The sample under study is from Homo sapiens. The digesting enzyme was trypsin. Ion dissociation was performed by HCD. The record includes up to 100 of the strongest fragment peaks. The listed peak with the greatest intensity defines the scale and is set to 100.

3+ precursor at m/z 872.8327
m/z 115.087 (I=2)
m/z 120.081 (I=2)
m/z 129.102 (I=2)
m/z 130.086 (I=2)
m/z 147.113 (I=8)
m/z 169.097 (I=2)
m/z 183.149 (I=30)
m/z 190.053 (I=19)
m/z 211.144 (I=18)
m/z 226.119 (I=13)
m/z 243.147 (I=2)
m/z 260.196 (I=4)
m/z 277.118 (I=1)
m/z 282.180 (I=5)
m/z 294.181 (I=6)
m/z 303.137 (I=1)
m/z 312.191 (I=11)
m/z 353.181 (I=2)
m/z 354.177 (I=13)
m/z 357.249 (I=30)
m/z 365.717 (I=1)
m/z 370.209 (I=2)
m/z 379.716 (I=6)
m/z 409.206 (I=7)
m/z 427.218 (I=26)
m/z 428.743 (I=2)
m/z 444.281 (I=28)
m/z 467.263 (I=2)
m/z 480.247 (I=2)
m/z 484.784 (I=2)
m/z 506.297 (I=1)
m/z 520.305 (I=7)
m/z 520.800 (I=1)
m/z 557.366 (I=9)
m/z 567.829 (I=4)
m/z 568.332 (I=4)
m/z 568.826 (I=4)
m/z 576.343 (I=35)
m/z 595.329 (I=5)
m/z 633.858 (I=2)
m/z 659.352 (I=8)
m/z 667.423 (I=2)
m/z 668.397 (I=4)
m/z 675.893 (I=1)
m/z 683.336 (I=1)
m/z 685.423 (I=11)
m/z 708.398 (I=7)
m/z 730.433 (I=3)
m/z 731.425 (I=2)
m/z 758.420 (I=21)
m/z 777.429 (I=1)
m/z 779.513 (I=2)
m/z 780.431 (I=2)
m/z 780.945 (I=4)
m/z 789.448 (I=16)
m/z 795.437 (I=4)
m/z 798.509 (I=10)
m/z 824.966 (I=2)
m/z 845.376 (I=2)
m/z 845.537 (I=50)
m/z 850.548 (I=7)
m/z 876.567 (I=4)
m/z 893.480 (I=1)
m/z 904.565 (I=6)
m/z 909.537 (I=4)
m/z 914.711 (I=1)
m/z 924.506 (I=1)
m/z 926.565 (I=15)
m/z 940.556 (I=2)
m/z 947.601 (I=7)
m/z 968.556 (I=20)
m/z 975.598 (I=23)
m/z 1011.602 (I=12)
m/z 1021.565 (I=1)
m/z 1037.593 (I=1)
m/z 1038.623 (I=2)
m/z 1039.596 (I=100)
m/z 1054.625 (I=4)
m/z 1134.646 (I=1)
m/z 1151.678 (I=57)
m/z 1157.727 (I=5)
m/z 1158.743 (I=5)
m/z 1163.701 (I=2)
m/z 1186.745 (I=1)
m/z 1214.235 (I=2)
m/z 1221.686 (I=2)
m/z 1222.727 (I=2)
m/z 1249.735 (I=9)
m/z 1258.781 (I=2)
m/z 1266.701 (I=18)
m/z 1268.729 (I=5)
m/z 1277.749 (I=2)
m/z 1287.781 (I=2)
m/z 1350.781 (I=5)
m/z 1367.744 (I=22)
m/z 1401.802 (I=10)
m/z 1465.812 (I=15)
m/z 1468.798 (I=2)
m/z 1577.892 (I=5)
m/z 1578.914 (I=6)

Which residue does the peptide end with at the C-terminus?
Lysine (K)

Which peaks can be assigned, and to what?
mz,ion
129.102,y1-H2O
130.086,y1-NH3
147.113,y1
169.097,int AP
183.149,int PL-CO
190.053,b1
211.144,int PL
226.119,int PQ
260.196,y2
282.180,int PLA
294.181,int PIT-H2O
303.137,b2
312.191,int PIT
354.177,int PQQ
357.249,y3
370.209,int QQL
379.716,b6++
427.218,int PITD
444.281,y4
467.263,int PQQL
484.784,b8++
520.305,b9++
557.366,y5
567.829,y10-NH3++
568.332,y10-NH3++ isotope
568.826,b10++
576.343,y10++
633.858,y11++
659.352,b5
668.397,y6-NH3
675.893,b12++
685.423,y6
730.433,a6
758.420,b6
789.448,y14++
798.509,y7
824.966,y15++
904.565,b8-CH4SO
909.537,y8-NH3
926.565,y8
968.556,b8
975.598,b9-CH4SO
1011.602,a9
1021.565,b18-H2O++
1037.593,y9-NH3
1039.596,b9
1054.625,y9
1134.646,y10-NH3
1151.678,y10
1249.735,b11
1266.701,y11
1350.781,b12
1367.744,y12
1401.802,b13-CH4SO
1465.812,b13
1577.892,y14

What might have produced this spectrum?
* (ac)-M(ox)LSLRVPLAPITDPQQLQLSPLK - secure, 99%